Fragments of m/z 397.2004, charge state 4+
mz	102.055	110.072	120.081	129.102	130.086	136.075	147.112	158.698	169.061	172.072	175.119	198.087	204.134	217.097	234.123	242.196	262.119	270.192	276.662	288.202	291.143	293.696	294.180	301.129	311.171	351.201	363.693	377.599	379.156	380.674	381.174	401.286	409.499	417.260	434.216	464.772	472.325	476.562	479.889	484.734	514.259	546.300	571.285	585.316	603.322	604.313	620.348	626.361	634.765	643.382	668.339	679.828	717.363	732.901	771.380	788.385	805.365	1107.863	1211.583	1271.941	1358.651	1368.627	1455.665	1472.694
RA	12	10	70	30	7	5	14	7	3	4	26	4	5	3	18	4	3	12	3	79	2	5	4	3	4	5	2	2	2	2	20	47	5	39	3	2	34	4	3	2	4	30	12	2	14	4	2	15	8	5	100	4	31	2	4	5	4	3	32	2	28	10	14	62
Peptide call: INFDKYHPGYFGK
Conf.: 99%
PTMs: none | Calculated monoisotopic mass: 1584.7725 Da | Mass error: -0.0 ppm | Protein match: Large ribosomal subunit protein uL15 (RPL27A, P46776) | Species: Homo sapiens | Order not fixed by the main ion series: D4-K5, Y6-H7, G9-Y10
Fragment annotation: 110.072: imm H, 120.081: imm F, 129.102: y1-H2O, 130.086: y1-NH3, 136.075: imm Y, 147.112: y1, 204.134: y2, 234.123: internal NF-CO, 262.119: internal NF, 301.129: internal YH, 351.201: y3, 484.734: y8++, 571.285: y5, 668.339: y6, 679.828: y11++, 1211.583: y10, 1358.651: y11, 1455.665: y12-NH3, 1472.694: y12

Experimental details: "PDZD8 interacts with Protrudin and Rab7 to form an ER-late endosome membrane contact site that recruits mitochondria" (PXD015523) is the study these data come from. Source species: Homo sapiens. Experimental condition: strain: HCT116; material: cells; treatment: DSP crosslinking; extract: immunoprecipitation, on-bead tryptic digest. Proteins were digested with trypsin. Measured on Q Exactive Plus. Where isotope peaks gave a fragment's charge, it was converted to its singly charged m/z.